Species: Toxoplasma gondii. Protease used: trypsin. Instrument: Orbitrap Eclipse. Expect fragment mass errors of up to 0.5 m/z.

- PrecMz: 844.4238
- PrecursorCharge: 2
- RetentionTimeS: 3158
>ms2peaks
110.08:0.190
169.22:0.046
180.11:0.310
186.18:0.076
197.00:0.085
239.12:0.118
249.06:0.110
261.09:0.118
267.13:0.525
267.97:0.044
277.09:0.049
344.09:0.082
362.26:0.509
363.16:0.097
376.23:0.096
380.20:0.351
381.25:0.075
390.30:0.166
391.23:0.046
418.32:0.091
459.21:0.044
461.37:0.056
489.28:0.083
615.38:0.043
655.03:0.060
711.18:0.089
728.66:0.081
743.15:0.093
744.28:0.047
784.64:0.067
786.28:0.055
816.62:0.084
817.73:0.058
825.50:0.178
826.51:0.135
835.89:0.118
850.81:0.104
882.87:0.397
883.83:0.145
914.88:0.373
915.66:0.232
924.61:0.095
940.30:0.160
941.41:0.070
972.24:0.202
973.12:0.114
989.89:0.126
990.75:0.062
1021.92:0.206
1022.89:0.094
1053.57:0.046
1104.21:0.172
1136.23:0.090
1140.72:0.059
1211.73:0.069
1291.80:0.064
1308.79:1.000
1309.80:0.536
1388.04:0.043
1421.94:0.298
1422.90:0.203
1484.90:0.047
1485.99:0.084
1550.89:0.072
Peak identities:
615.38	y4
728.66	y5
825.50	y6
924.61	y7
1053.57	y8
1140.72	y9
1211.73	y10
1308.79	y11
655.03	y11^2
1421.94	y12
1550.89	y13
267.13	b2
380.20	b3
1291.80	y11-17
249.06	b2-18
362.26	b3-18
459.21	b4-18
239.12	a2
363.16	b3-18 isotope
381.25	b3 isotope
1309.80	y11 isotope
1422.90	y12 isotope
First choice: HELPASEVPLYYNR [confident]
Molecular formula: C77H114N20O23
Calculated monoisotopic mass: 1686.8366 Da
Error: -2.1 ppm
Share of listed intensity explained: 48%
Protein match: Ubiquinol cytochrome c oxidoreductase, putative (TGME49_320220, A0A125YZC1)
Protein positions: 171-184
Species: Toxoplasma gondii
Observed mass: 1686.833 Da
Order taken from the database: Y11-R14